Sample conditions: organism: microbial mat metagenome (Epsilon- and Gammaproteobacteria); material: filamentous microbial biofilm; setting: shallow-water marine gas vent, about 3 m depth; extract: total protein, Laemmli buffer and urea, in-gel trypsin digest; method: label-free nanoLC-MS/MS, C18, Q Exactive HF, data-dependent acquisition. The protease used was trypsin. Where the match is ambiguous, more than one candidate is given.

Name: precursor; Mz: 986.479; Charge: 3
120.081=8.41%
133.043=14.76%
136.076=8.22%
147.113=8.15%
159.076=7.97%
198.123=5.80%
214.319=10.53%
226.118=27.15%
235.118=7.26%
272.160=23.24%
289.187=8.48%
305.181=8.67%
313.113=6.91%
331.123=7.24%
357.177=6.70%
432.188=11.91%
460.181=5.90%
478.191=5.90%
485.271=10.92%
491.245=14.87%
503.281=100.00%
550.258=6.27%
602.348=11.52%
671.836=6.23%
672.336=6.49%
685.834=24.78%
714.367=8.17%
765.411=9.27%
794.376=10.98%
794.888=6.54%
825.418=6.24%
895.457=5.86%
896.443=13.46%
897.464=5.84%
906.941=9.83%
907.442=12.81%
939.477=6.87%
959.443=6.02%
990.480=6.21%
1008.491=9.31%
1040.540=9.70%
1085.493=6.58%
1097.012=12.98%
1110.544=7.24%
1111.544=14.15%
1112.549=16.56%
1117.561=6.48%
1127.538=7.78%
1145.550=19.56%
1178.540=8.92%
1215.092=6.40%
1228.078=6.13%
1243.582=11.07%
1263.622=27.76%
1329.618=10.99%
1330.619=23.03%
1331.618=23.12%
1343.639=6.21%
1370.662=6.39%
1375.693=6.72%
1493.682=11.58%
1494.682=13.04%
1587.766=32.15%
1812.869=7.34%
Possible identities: {"SAIC(cam)PHQLTHPQPDTSFFQYVPTGTK": "99%"}
PTMs: carbamidomethylation on C4
Elemental formula: C133H197N35O40S
Calculated mass: 2956.4178 Da
Intensity explained: 65%
Bond coverage: 15 of 25
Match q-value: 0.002
Peaks accounted for: Imm-F (120.08), Imm-C(cam) (133.04), Imm-Y (136.08), y1 (147.11), b2 (159.08), int PQ-CO (198.12), int PQ (226.12), int PH (235.12), b3 (272.16), y3 (305.18), int PTGT (357.18), b4 (432.19), y5-H2O (485.27), y5 (503.28), y6 (602.35), b12²⁺ (685.83), int PHQLTH (714.37), y7 (765.41), y16²⁺ (906.94), b8 (907.44), b17²⁺ (959.44), b9-H2O (990.48), b9 (1008.49), y9 (1040.54), b19²⁺ (1097.01), a10 (1117.56), b10-H2O (1127.54), b10 (1145.55), b20²⁺ (1178.54), y21²⁺ (1215.09), b21²⁺ (1228.08), y22²⁺ (1263.62), y23²⁺ (1343.64), b12 (1370.66), y12 (1375.69), y14 (1587.77), y16 (1812.87)